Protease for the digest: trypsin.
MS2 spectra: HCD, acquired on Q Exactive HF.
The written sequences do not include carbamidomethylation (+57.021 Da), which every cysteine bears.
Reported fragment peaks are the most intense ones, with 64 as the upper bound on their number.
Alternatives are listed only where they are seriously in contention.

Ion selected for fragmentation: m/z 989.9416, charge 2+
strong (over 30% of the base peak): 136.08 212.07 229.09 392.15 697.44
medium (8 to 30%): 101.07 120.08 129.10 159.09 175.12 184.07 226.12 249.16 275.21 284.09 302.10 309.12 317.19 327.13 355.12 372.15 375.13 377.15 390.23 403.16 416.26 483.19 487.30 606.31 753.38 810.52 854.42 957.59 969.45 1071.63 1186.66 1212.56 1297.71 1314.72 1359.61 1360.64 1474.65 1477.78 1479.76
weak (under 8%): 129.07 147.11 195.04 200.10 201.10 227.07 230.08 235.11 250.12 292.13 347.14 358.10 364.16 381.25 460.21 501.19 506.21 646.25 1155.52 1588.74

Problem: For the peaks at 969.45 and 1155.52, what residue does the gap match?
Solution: Peak-to-peak difference 186.07; matches tryptophan (W), residue mass 186.08.

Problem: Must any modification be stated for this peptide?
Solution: No reportable modification.

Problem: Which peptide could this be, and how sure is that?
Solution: {"NNYLDFGWDTFSEDKK": "99%"}

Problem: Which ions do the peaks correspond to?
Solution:
ion	m/z
imm(F)	120.08
y1-18	129.10
imm(Y)	136.08
y1	147.11
imm(W)	159.09
a2	201.10
b2-17	212.07
b2	229.09
internal-FS	235.11
y2	275.21
a3	364.16
b3-17	375.13
y3	390.23
b3	392.15
internal-WDT	403.16
internal-SEDK	460.21
y5	606.31
y6	753.38
y7	854.42
y8	969.45
y9	1155.52
y10	1212.56
y11	1359.61
y12	1474.65
Apparently also in the isolation window: EDGAQYQDNFLPLAVAAR, 2+, precursor 989.49. Ions: y1 175.12, b3 302.10, y3 317.19, y4 416.26, y5 487.30, b5 501.19, y7 697.44, y8 810.52, y9 957.59, y10 1071.63, y11 1186.66, y12 1314.72, y13 1477.78